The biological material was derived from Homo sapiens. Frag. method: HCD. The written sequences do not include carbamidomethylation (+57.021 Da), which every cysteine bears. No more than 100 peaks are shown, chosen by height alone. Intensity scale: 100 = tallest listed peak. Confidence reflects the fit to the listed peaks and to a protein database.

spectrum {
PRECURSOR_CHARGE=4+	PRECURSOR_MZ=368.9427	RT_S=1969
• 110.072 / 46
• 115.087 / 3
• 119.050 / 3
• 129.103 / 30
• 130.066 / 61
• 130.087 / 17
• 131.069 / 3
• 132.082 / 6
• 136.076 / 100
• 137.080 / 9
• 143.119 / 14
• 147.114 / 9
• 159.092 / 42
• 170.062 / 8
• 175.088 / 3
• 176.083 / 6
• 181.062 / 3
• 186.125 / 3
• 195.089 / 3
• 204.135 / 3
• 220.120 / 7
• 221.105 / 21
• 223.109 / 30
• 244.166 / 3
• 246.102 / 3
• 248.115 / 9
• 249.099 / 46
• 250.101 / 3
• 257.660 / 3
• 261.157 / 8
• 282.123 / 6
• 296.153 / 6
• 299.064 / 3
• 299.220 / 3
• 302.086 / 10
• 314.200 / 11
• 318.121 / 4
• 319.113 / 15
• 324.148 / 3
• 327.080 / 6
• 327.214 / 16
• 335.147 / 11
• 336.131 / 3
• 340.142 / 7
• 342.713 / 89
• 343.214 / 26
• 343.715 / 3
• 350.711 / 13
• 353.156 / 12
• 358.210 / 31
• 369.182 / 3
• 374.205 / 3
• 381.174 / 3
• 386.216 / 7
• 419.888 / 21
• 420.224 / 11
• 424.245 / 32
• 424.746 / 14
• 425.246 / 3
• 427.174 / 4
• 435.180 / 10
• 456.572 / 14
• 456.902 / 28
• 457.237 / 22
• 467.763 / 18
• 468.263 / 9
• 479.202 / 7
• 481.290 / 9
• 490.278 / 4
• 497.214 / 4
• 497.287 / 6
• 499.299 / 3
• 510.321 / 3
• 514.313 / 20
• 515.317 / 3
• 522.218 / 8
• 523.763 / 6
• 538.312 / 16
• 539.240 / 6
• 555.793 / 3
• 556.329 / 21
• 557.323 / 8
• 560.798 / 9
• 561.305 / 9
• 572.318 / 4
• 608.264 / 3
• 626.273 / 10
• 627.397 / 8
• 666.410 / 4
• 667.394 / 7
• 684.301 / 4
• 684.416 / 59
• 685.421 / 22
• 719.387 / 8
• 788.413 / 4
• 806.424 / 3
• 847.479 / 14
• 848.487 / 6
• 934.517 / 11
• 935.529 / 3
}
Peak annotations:
  147.11 y1 +K
  204.14 y2 +G
  261.16 y3 +G
  358.21 y4 +P
  514.31 y5 +R
  257.66 y5(2+)
  627.40 y6 +L
  314.20 y6(2+)
  684.42 y7 +G
  342.71 y7(2+)
  847.48 y8 +Y
  424.25 y8(2+)
  934.52 y9 +S
  467.76 y9(2+)
  560.80 y10(2+) +W
  374.21 y10(3+)
  419.89 y11(3+) +H
  353.16 b3 +SQH
  539.24 b4 +W
  626.27 b5 +S
  129.10 y1-18
  130.09 y1-17
  186.13 y2-18
  497.29 y5-17
  667.39 y7-17
  335.15 b3-18
  336.13 b3-17
  522.22 b4-17
  608.26 b5-18
  296.15 int(HW-28)
  324.15 int(HW)
  327.21 int(GLR)
  490.28 int(YGLR)
  110.07 imm. H
  136.08 imm. Y
  159.09 imm. W
  137.08 imm. Y iso1
  343.21 y7(2+) iso1
  343.72 y7(2+) iso2
  420.22 y11(3+) iso1
  424.75 y8(2+) iso1
  425.25 y8(2+) iso2
  468.26 y9(2+) iso1
  515.32 y5 iso1
  561.31 y10(2+) iso1
  685.42 y7 iso1
  848.49 y8 iso1
Putative peptide: SQHWSYGLRPGGK, probability 99%
Mods: none
Elemental formula: C66H97N21O18
Monoisotopic mass: 1471.7320 Da
Matched intensity: 61%
Bond coverage: 11 of 12
From protein: Progonadoliberin-1 (GNRH1, P01148)
Precursor neutral mass: 1471.742 Da
Order not fixed by the main ion series: S1-Q2